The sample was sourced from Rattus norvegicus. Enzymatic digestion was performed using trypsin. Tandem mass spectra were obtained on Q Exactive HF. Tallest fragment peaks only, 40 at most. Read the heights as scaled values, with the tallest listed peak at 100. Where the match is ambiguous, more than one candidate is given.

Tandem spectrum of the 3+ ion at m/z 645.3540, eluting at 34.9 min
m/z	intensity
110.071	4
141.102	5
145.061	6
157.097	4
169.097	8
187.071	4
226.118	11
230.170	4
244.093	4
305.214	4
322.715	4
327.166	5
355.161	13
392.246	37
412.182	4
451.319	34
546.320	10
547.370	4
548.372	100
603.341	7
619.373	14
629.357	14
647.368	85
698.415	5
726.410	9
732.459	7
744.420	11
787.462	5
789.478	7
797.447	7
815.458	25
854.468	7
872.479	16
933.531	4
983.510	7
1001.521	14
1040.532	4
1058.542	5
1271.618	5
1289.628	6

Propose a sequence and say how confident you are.
* [TMTpro]-SPGTPAGEGSGSPPK[TMTpro] | 0.99

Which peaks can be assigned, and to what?
141.102 internal PA-CO; 145.061 internal GS; 169.097 internal PA; 187.071 internal GE; 226.118 internal PAG; 244.093 internal GEG; 305.214 tag ion; 327.166 internal GTPA; 355.161 internal PAGE; 392.246 b1; 412.182 internal PAGEG; 451.319 y1; 546.320 b3; 548.372 y2; 619.373 a4; 629.357 b4-H2O; 647.368 b4; 726.410 b5-H2O; 732.459 y4; 744.420 b5; 787.462 a6; 789.478 y5; 797.447 b6-H2O; 815.458 b6; 854.468 b7-H2O; 872.479 b7; 933.531 y7; 983.510 b8-H2O; 1001.521 b8; 1040.532 b9-H2O; 1058.542 b9; 1271.618 b12-H2O; 1289.628 b12